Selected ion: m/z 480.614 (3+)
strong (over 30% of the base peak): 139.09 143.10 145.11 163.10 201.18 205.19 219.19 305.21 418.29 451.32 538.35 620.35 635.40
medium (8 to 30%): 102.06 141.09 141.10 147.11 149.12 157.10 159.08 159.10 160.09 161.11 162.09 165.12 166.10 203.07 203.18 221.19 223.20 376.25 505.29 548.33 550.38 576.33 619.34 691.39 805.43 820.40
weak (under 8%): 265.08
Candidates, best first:
- [iTRAQ8plex]-ISDANPSK[iTRAQ8plex] (confidence 0.99)
Modified residues: an iTRAQ 8-plex tag on the N-terminus and an iTRAQ 8-plex tag on K8 | Monoisotopic mass: 1438.8241 Da | From protein: Fructose-bisphosphate aldolase (A0A3Q1EBL1) | Measured neutral mass: 1438.820 Da
Explained peaks:
451.32: y1
538.35: y2
635.40: y3
418.29: b1
620.35: b3
691.39: b4
805.43: b5
305.21: tag ion

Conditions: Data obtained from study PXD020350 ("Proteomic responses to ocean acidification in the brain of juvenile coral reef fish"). Sample source (organism): Acanthochromis polyacanthus. Experimental condition: material: whole brain; time: juvenile, 5 weeks old; extract: protein, tryptic peptides, SCX fractionated; mixed channels: control and elevated CO2 (short-term, long-term, inter-generational) for sensitive and tolerant parental phenotypes. Proteins were cut into peptides with trypsin. Measured on Q Exactive HF.